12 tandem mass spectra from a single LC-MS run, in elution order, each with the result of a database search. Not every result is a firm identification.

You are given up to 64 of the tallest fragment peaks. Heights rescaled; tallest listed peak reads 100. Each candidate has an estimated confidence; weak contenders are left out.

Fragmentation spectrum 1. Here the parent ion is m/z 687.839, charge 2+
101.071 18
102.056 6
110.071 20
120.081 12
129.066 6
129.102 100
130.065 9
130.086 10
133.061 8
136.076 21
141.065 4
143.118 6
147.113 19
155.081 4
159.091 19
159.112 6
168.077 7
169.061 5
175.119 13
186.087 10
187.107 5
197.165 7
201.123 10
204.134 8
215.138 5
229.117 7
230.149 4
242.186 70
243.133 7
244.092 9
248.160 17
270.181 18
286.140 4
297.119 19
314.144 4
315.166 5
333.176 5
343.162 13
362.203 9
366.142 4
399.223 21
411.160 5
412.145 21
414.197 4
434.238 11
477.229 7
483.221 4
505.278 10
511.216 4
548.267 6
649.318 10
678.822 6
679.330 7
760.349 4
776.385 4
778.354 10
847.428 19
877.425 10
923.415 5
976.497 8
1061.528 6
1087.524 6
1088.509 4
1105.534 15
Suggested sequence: QGQDVAD[Carbamidomethyl]VAWTK
Probability correct: 70%
Assignments:
101.071 18 a1
102.056 6 ?
110.071 20 ?
120.081 12 ?
129.066 6 ?
129.102 100 y1-18
130.065 9 ?
130.086 10 y1-17
133.061 8 ?
136.076 21 ?
141.065 4 ?
143.118 6 ?
147.113 19 y1
155.081 4 ?
159.091 19 W immonium
159.112 6 ?
168.077 7 b2-18
169.061 5 b2-17
175.119 13 ?
186.087 10 b2
187.107 5 ?
197.165 7 ?
201.123 10 ?
204.134 8 ?
215.138 5 ?
229.117 7 ?
230.149 4 y2-18
242.186 70 ?
243.133 7 ?
244.092 9 ?
248.160 17 y2
270.181 18 ?
286.140 4 internal DVA
297.119 19 b3-17
314.144 4 b3
315.166 5 ?
333.176 5 ?
343.162 13 internal QDV
362.203 9 ?
366.142 4 ?
399.223 21 ?
411.160 5 b4-18
412.145 21 b4-17
414.197 4 internal QDVA
434.238 11 y3
477.229 7 ?
483.221 4 ?
505.278 10 y4
511.216 4 b5-17
548.267 6 ?
649.318 10 ?
678.822 6 parent-18^2
679.330 7 parent-17^2
760.349 4 ?
776.385 4 y6
778.354 10 ?
847.428 19 y7
877.425 10 ?
923.415 5 b9-18
976.497 8 ?
1061.528 6 y9
1087.524 6 ?
1088.509 4 ?
1105.534 15 ?

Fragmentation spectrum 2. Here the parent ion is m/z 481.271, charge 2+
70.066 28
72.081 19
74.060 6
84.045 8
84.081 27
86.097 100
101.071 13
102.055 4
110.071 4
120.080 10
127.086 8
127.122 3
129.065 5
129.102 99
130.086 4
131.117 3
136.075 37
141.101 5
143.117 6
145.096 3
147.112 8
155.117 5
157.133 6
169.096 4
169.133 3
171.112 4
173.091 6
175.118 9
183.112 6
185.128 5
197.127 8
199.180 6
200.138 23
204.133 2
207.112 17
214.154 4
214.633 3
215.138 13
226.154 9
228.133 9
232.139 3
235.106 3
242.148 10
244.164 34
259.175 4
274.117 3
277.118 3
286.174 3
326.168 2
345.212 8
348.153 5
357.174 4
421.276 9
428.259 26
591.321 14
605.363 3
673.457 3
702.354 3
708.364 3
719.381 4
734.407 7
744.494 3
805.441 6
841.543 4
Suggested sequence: [Carbamidomethyl]-VAEFLTPK
Probability correct: 75%
Assignments:
70.066 28 P immonium
72.081 19 V immonium
74.060 6 T immonium
84.045 8 E-18 immonium
84.081 27 K-17 immonium
86.097 100 L/I immonium
101.071 13 ?
102.055 4 E immonium
110.071 4 ?
120.080 10 F immonium
127.086 8 ?
127.122 3 ?
129.065 5 ?
129.102 99 a1
130.086 4 y1-17
131.117 3 ?
136.075 37 ?
141.101 5 ?
143.117 6 ?
145.096 3 ?
147.112 8 y1
155.117 5 ?
157.133 6 ?
169.096 4 ?
169.133 3 ?
171.112 4 ?
173.091 6 ?
175.118 9 ?
183.112 6 ?
185.128 5 ?
197.127 8 internal LT-18
199.180 6 ?
200.138 23 a2
204.133 2 ?
207.112 17 ?
214.154 4 ?
214.633 3 ?
215.138 13 internal LT
226.154 9 y2-18
228.133 9 b2
232.139 3 ?
235.106 3 ?
242.148 10 ?
244.164 34 y2
259.175 4 ?
274.117 3 ?
277.118 3 internal EF
286.174 3 ?
326.168 2 ?
345.212 8 y3
348.153 5 internal AEF
357.174 4 b3
421.276 9 ?
428.259 26 ?
591.321 14 ?
605.363 3 y5
673.457 3 ?
702.354 3 ?
708.364 3 ?
719.381 4 ?
734.407 7 y6
744.494 3 ?
805.441 6 y7
841.543 4 ?

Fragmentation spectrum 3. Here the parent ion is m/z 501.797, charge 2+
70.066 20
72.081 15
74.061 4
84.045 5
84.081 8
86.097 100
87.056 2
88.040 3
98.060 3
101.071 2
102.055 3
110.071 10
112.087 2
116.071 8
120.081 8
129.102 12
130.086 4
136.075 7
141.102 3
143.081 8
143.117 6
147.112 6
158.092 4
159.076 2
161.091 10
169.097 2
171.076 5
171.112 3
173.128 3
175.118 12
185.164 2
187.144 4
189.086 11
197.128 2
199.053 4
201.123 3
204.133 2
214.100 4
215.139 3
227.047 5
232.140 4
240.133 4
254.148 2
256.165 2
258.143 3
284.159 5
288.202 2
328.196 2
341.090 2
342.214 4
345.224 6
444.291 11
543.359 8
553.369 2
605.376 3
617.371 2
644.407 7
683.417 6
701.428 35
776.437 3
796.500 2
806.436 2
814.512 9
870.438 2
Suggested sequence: STIGTVVLGR
Probability correct: 90%
Matched intensity: 66%; Taxon: Phaeodactylum tricornutum; Order taken from the database: S1-T2
Assignments:
70.066 20 ?
72.081 15 V immonium
74.061 4 T immonium
84.045 5 ?
84.081 8 ?
86.097 100 L/I immonium
87.056 2 ?
88.040 3 ?
98.060 3 ?
101.071 2 ?
102.055 3 ?
110.071 10 ?
112.087 2 R-17 immonium
116.071 8 ?
120.081 8 ?
129.102 12 ?
130.086 4 ?
136.075 7 ?
141.102 3 ?
143.081 8 ?
143.117 6 internal IG-28
147.112 6 ?
158.092 4 y1-17
159.076 2 internal GT
161.091 10 a2
169.097 2 ?
171.076 5 b2-18
171.112 3 internal IG
173.128 3 internal TV-28
175.118 12 y1
185.164 2 ?
187.144 4 internal TI-28
189.086 11 b2
197.128 2 internal TI-18
199.053 4 ?
201.123 3 internal TV
204.133 2 ?
214.100 4 ?
215.139 3 internal TI
227.047 5 ?
232.140 4 y2
240.133 4 internal GTV-18
254.148 2 ?
256.165 2 ?
258.143 3 internal GTV
284.159 5 b3-18
288.202 2 ?
328.196 2 y3-17
341.090 2 ?
342.214 4 y7-18^2
345.224 6 y3
444.291 11 y4
543.359 8 y5
553.369 2 ?
605.376 3 ?
617.371 2 ?
644.407 7 y6
683.417 6 y7-18
701.428 35 y7
776.437 3 ?
796.500 2 y8-18
806.436 2 ?
814.512 9 y8
870.438 2 ?

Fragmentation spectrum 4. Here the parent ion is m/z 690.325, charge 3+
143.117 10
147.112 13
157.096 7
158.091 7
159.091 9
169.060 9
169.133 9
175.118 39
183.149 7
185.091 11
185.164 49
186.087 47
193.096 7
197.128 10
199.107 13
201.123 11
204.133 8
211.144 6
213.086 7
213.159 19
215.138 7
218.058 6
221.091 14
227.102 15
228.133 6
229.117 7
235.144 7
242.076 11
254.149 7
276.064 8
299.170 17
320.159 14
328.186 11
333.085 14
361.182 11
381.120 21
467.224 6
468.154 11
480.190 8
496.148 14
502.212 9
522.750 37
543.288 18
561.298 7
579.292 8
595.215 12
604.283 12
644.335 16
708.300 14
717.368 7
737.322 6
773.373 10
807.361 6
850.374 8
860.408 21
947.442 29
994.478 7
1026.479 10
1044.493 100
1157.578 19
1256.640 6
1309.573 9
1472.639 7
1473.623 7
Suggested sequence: ANIAPEYGEENYLHYER as its M+1 isotope
Probability correct: 90%
Matched intensity: 19%; Taxon: Phaeodactylum tricornutum; Order taken from the database: A1-N2, A4-E6, G8-E10, N11-Y12, Y15-E16
Assignments:
143.117 10 ?
147.112 13 ?
157.096 7 ?
158.091 7 a2
159.091 9 ?
169.060 9 b2-17
169.133 9 ?
175.118 39 y1
183.149 7 ?
185.091 11 ?
185.164 49 ?
186.087 47 b2
193.096 7 ?
197.128 10 ?
199.107 13 ?
201.123 11 ?
204.133 8 ?
211.144 6 ?
213.086 7 ?
213.159 19 ?
215.138 7 ?
218.058 6 ?
221.091 14 ?
227.102 15 ?
228.133 6 ?
229.117 7 ?
235.144 7 ?
242.076 11 ?
254.149 7 ?
276.064 8 ?
299.170 17 b3
320.159 14 ?
328.186 11 ?
333.085 14 ?
361.182 11 ?
381.120 21 ?
467.224 6 y3
468.154 11 ?
480.190 8 ?
496.148 14 ?
502.212 9 ?
522.750 37 ?
543.288 18 ?
561.298 7 ?
579.292 8 ?
595.215 12 ?
604.283 12 y4
644.335 16 ?
708.300 14 ?
717.368 7 y5
737.322 6 ?
773.373 10 ?
807.361 6 ?
850.374 8 ?
860.408 21 ?
947.442 29 ?
994.478 7 y7
1026.479 10 ?
1044.493 100 ?
1157.578 19 ?
1256.640 6 ?
1309.573 9 y10
1472.639 7 y11
1473.623 7 ?

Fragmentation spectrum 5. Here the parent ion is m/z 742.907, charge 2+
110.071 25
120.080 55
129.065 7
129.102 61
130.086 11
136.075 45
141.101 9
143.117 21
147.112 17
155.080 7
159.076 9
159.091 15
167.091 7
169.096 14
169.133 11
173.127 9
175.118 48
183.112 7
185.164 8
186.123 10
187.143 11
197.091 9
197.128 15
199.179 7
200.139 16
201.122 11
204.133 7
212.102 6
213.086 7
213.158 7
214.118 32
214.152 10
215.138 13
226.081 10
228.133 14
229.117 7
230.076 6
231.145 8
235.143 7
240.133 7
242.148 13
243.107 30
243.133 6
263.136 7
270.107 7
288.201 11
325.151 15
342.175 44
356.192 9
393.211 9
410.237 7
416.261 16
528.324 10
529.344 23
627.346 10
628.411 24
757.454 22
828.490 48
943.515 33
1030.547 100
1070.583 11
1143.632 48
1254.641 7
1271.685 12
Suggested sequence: GGVQLLD[Carbamidomethyl]ALGTEVR
Probability correct: 20%
Close rivals: GGVQLLDALGTE[Carbamidomethyl]VR (confidence 15%)
Too few site-determining ions to place the modification firmly.
Assignments under the best match:
110.071 25 ?
120.080 55 ?
129.065 7 ?
129.102 61 ?
130.086 11 ?
136.075 45 ?
141.101 9 ?
143.117 21 ?
147.112 17 ?
155.080 7 ?
159.076 9 ?
159.091 15 ?
167.091 7 ?
169.096 14 ?
169.133 11 ?
173.127 9 ?
175.118 48 y1
183.112 7 ?
185.164 8 ?
186.123 10 a3
187.143 11 ?
197.091 9 ?
197.128 15 ?
199.179 7 ?
200.139 16 ?
201.122 11 ?
204.133 7 ?
212.102 6 ?
213.086 7 ?
213.158 7 ?
214.118 32 b3
214.152 10 ?
215.138 13 ?
226.081 10 ?
228.133 14 ?
229.117 7 ?
230.076 6 ?
231.145 8 ?
235.143 7 ?
240.133 7 ?
242.148 13 internal ALG
243.107 30 ?
243.133 6 ?
263.136 7 ?
270.107 7 ?
288.201 11 ?
325.151 15 b4-17
342.175 44 b4
356.192 9 ?
393.211 9 ?
410.237 7 ?
416.261 16 ?
528.324 10 ?
529.344 23 ?
627.346 10 y11-18^2
628.411 24 ?
757.454 22 ?
828.490 48 ?
943.515 33 ?
1030.547 100 y9
1070.583 11 ?
1143.632 48 y10
1254.641 7 ?
1271.685 12 y11

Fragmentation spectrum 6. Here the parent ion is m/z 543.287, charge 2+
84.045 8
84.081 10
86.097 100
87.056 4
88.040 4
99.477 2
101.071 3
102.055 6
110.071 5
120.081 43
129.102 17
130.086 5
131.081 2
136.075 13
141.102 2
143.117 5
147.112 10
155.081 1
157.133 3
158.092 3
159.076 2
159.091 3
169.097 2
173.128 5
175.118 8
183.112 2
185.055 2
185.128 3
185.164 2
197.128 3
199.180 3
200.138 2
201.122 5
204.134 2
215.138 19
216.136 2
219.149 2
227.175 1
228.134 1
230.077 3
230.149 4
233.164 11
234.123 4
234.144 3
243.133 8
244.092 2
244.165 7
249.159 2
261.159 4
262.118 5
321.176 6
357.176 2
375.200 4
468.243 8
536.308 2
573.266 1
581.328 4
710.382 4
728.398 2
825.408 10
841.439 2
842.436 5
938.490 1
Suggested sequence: LENFLFSSK as its M+1 isotope
Probability correct: 99%
Matched intensity: 74%; Taxon: Phaeodactylum tricornutum; Order taken from the database: L1-E2
Assignments:
84.045 8 E-18 immonium
84.081 10 K-17 immonium
86.097 100 L/I immonium
87.056 4 N immonium
88.040 4 ?
99.477 2 ?
101.071 3 ?
102.055 6 E immonium
110.071 5 ?
120.081 43 F immonium
129.102 17 y1-18
130.086 5 y1-17
131.081 2 ?
136.075 13 ?
141.102 2 ?
143.117 5 ?
147.112 10 y1
155.081 1 ?
157.133 3 ?
158.092 3 ?
159.076 2 ?
159.091 3 ?
169.097 2 ?
173.128 5 ?
175.118 8 ?
183.112 2 ?
185.055 2 ?
185.128 3 ?
185.164 2 ?
197.128 3 ?
199.180 3 ?
200.138 2 ?
201.122 5 ?
204.134 2 ?
215.138 19 a2
216.136 2 y2-18
219.149 2 ?
227.175 1 ?
228.134 1 ?
230.077 3 ?
230.149 4 ?
233.164 11 internal FL-28
234.123 4 internal NF-28
234.144 3 y2
243.133 8 b2
244.092 2 internal EN
244.165 7 ?
249.159 2 ?
261.159 4 internal FL
262.118 5 internal NF
321.176 6 y3
357.176 2 b3
375.200 4 internal NFL
468.243 8 y4
536.308 2 ?
573.266 1 ?
581.328 4 y5
710.382 4 y6-18
728.398 2 y6
825.408 10 y7-17
841.439 2 ?
842.436 5 y7
938.490 1 ?

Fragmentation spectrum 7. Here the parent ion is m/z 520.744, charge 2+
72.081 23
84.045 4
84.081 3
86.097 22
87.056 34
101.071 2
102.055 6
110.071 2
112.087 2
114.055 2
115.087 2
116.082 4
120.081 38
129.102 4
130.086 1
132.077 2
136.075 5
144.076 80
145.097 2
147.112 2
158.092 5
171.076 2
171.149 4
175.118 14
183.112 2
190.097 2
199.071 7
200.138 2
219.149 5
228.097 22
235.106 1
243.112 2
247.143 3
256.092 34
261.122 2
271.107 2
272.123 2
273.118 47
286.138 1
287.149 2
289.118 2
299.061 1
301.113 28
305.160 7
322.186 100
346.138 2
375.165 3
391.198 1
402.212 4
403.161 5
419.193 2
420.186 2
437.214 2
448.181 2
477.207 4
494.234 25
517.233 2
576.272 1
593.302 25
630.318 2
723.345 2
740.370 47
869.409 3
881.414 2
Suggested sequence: [Formyl]-GTNFVFDGR
Probability correct: 85%
Matched intensity: 45%; Taxon: Phaeodactylum tricornutum; Order taken from the database: G1-N3, F6-G8
Assignments:
72.081 23 V immonium
84.045 4 ?
84.081 3 ?
86.097 22 ?
87.056 34 N immonium
101.071 2 ?
102.055 6 ?
110.071 2 ?
112.087 2 R-17 immonium
114.055 2 ?
115.087 2 ?
116.082 4 ?
120.081 38 F immonium
129.102 4 ?
130.086 1 ?
132.077 2 ?
136.075 5 ?
144.076 80 ?
145.097 2 ?
147.112 2 ?
158.092 5 y1-17
171.076 2 ?
171.149 4 ?
175.118 14 y1
183.112 2 ?
190.097 2 ?
199.071 7 ?
200.138 2 ?
219.149 5 ?
228.097 22 ?
235.106 1 ?
243.112 2 ?
247.143 3 ?
256.092 34 ?
261.122 2 ?
271.107 2 ?
272.123 2 ?
273.118 47 a3
286.138 1 ?
287.149 2 ?
289.118 2 ?
299.061 1 ?
301.113 28 b3
305.160 7 ?
322.186 100 ?
346.138 2 ?
375.165 3 ?
391.198 1 ?
402.212 4 ?
403.161 5 ?
419.193 2 y7-17^2
420.186 2 a4
437.214 2 ?
448.181 2 b4
477.207 4 y4-17
494.234 25 y4
517.233 2 ?
576.272 1 y5-17
593.302 25 y5
630.318 2 ?
723.345 2 y6-17
740.370 47 y6
869.409 3 ?
881.414 2 ?

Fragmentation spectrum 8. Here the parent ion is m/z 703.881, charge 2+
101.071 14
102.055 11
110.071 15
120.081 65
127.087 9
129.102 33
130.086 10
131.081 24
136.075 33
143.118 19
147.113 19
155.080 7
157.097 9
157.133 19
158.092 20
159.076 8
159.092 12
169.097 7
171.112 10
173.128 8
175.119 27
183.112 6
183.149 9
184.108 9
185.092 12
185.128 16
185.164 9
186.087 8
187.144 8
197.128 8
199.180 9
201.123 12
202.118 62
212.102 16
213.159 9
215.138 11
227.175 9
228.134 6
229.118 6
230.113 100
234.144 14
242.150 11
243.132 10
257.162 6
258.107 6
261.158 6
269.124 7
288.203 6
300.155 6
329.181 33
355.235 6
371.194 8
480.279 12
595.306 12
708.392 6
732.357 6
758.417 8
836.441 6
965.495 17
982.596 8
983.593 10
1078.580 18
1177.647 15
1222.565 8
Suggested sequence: [Carbamidomethyl]-TAVLEQIDFVSK
Probability correct: 80%
Assignments:
101.071 14 Q immonium
102.055 11 E immonium
110.071 15 ?
120.081 65 F immonium
127.087 9 ?
129.102 33 y1-18
130.086 10 y1-17
131.081 24 a1
136.075 33 ?
143.118 19 internal AV-28
147.113 19 y1
155.080 7 ?
157.097 9 ?
157.133 19 ?
158.092 20 ?
159.076 8 b1
159.092 12 ?
169.097 7 ?
171.112 10 internal AV
173.128 8 ?
175.119 27 ?
183.112 6 ?
183.149 9 ?
184.108 9 ?
185.092 12 ?
185.128 16 ?
185.164 9 internal VL-28
186.087 8 ?
187.144 8 ?
197.128 8 ?
199.180 9 ?
201.123 12 internal ID-28
202.118 62 a2
212.102 16 b2-18
213.159 9 internal VL
215.138 11 internal LE-28
227.175 9 ?
228.134 6 ?
229.118 6 internal ID
230.113 100 b2
234.144 14 y2
242.150 11 internal QI
243.132 10 internal LE
257.162 6 ?
258.107 6 internal EQ
261.158 6 ?
269.124 7 ?
288.203 6 ?
300.155 6 ?
329.181 33 b3
355.235 6 ?
371.194 8 internal LEQ
480.279 12 y4
595.306 12 y5
708.392 6 y6
732.357 6 ?
758.417 8 ?
836.441 6 y7
965.495 17 y8
982.596 8 ?
983.593 10 ?
1078.580 18 y9
1177.647 15 y10
1222.565 8 ?

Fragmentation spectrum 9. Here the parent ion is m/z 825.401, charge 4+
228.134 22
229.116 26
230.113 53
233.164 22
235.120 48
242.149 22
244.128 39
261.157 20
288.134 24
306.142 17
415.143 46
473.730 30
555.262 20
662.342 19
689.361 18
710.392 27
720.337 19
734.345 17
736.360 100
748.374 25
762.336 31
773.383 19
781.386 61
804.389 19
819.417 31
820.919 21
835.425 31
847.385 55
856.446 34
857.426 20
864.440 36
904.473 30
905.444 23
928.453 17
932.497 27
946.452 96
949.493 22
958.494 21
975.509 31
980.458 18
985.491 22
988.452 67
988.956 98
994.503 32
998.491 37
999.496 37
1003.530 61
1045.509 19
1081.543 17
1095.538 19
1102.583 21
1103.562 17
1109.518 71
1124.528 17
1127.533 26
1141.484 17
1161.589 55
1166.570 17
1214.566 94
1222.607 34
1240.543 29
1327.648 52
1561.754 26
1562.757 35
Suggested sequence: M[Oxidation]KDLDLDVYLVPSDDPHLSEYVPTAYER as its M+2 isotope
Probability correct: 90%
Matched intensity: 47%; Taxon: Phaeodactylum tricornutum; Order taken from the database: M1-D7, P12-D15, P16-H17, P23-R28
Assignments:
228.134 22 ?
229.116 26 ?
230.113 53 ?
233.164 22 ?
235.120 48 ?
242.149 22 ?
244.128 39 ?
261.157 20 ?
288.134 24 ?
306.142 17 ?
415.143 46 internal PSDD
473.730 30 b8^2
555.262 20 b9^2
662.342 19 ?
689.361 18 ?
710.392 27 ?
720.337 19 ?
734.345 17 ?
736.360 100 y6
748.374 25 ?
762.336 31 ?
773.383 19 ?
781.386 61 y13^2
804.389 19 ?
819.417 31 ?
820.919 21 ?
835.425 31 y7
847.385 55 b7
856.446 34 ?
857.426 20 ?
864.440 36 ?
904.473 30 ?
905.444 23 ?
928.453 17 ?
932.497 27 ?
946.452 96 b8
949.493 22 ?
958.494 21 ?
975.509 31 ?
980.458 18 ?
985.491 22 ?
988.452 67 y17^2
988.956 98 y17^2 13C
994.503 32 ?
998.491 37 y8
999.496 37 y8 13C
1003.530 61 ?
1045.509 19 ?
1081.543 17 ?
1095.538 19 ?
1102.583 21 ?
1103.562 17 ?
1109.518 71 b9
1124.528 17 ?
1127.533 26 y9
1141.484 17 ?
1161.589 55 ?
1166.570 17 ?
1214.566 94 y10
1222.607 34 b10
1240.543 29 ?
1327.648 52 y11
1561.754 26 y13
1562.757 35 y13 13C

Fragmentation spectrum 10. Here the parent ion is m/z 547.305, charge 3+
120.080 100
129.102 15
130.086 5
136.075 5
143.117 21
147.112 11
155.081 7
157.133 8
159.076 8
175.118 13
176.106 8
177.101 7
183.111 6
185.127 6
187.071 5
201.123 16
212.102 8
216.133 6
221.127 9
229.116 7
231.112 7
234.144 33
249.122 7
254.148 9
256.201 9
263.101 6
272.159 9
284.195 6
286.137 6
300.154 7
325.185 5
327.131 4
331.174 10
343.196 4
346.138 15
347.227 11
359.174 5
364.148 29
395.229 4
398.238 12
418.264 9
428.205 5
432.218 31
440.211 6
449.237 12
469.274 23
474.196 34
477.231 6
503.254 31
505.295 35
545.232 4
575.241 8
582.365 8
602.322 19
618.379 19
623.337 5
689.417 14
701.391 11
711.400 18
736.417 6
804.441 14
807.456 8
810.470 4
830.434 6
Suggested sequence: [Carbamidomethyl]-ILNALEVEVVAGAER
Probability correct: 70%
Assignments:
120.080 100 ?
129.102 15 ?
130.086 5 ?
136.075 5 ?
143.117 21 a1
147.112 11 ?
155.081 7 ?
157.133 8 ?
159.076 8 ?
175.118 13 y1
176.106 8 ?
177.101 7 ?
183.111 6 ?
185.127 6 ?
187.071 5 ?
201.123 16 ?
212.102 8 ?
216.133 6 ?
221.127 9 ?
229.116 7 ?
231.112 7 ?
234.144 33 ?
249.122 7 ?
254.148 9 ?
256.201 9 a2
263.101 6 ?
272.159 9 ?
284.195 6 b2
286.137 6 ?
300.154 7 ?
325.185 5 ?
327.131 4 ?
331.174 10 ?
343.196 4 ?
346.138 15 ?
347.227 11 ?
359.174 5 ?
364.148 29 ?
395.229 4 ?
398.238 12 b3
418.264 9 ?
428.205 5 ?
432.218 31 y4
440.211 6 ?
449.237 12 ?
469.274 23 b4
474.196 34 ?
477.231 6 ?
503.254 31 y5
505.295 35 ?
545.232 4 ?
575.241 8 ?
582.365 8 ?
602.322 19 y6
618.379 19 ?
623.337 5 ?
689.417 14 ?
701.391 11 y7
711.400 18 b6
736.417 6 ?
804.441 14 ?
807.456 8 ?
810.470 4 b7
830.434 6 y8

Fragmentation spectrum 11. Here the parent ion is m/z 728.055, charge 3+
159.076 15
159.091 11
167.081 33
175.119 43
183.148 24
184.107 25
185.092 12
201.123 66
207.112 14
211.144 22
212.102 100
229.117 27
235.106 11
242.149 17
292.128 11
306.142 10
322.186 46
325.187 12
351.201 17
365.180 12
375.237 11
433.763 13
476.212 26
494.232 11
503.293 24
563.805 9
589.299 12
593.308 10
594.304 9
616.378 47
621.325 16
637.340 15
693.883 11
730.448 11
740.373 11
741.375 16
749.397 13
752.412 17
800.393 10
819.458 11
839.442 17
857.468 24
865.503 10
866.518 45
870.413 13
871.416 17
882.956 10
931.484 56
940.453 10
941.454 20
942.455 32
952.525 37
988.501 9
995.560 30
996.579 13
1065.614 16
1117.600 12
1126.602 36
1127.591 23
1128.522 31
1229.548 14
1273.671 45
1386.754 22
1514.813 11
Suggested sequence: unknown

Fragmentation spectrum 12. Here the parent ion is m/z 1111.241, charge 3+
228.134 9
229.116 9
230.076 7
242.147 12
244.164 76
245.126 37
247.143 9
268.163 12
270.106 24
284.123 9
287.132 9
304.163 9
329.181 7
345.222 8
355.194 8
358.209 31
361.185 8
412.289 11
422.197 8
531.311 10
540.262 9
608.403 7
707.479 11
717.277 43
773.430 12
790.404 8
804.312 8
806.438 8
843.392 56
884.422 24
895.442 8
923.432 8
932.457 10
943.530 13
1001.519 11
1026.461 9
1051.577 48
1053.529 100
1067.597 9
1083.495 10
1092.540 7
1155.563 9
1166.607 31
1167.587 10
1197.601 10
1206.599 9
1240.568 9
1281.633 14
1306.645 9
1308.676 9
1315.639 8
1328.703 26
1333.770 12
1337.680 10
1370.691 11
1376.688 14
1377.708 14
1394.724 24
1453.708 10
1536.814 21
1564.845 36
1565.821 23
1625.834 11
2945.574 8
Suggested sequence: KLGIPVVSILDTN[Deamidated]C[Carbamidomethyl]DPDLVDIPIPGNDDAVR
Probability correct: 80%
Close rivals: KLGIPVVSILDTNC[Carbamidomethyl]DPDLVDIPIPGNDDAVR as its M+1 isotope (confidence 10%)
The extra dalton could be deamidation or an isotope peak.
Taxon: Phaeodactylum tricornutum
Assignments under the best match:
228.134 9 ?
229.116 9 ?
230.076 7 ?
242.147 12 ?
244.164 76 ?
245.126 37 ?
247.143 9 ?
268.163 12 internal GIP
270.106 24 ?
284.123 9 ?
287.132 9 ?
304.163 9 ?
329.181 7 ?
345.222 8 y3
355.194 8 ?
358.209 31 ?
361.185 8 ?
412.289 11 b4
422.197 8 y8^2
531.311 10 ?
540.262 9 internal PDLVD
608.403 7 b6
707.479 11 b7
717.277 43 ?
773.430 12 ?
790.404 8 ?
804.312 8 ?
806.438 8 ?
843.392 56 y8
884.422 24 ?
895.442 8 ?
923.432 8 ?
932.457 10 ?
943.530 13 ?
1001.519 11 ?
1026.461 9 ?
1051.577 48 ?
1053.529 100 y10
1067.597 9 ?
1083.495 10 ?
1092.540 7 ?
1155.563 9 ?
1166.607 31 y11
1167.587 10 ?
1197.601 10 ?
1206.599 9 ?
1240.568 9 ?
1281.633 14 y12
1306.645 9 ?
1308.676 9 ?
1315.639 8 ?
1328.703 26 ?
1333.770 12 b13-18
1337.680 10 ?
1370.691 11 b26-17^2
1376.688 14 ?
1377.708 14 ?
1394.724 24 ?
1453.708 10 ?
1536.814 21 ?
1564.845 36 ?
1565.821 23 ?
1625.834 11 ?
2945.574 8 ?

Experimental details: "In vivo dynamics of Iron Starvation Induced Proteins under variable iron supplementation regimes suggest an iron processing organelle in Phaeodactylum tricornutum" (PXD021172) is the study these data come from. Sample: Phaeodactylum tricornutum. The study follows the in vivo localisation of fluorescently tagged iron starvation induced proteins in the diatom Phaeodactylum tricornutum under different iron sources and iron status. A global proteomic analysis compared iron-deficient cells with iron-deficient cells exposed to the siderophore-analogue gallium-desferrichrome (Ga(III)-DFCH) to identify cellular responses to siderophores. Digestion: trypsin. For these measurements the instrument was Q Exactive Plus.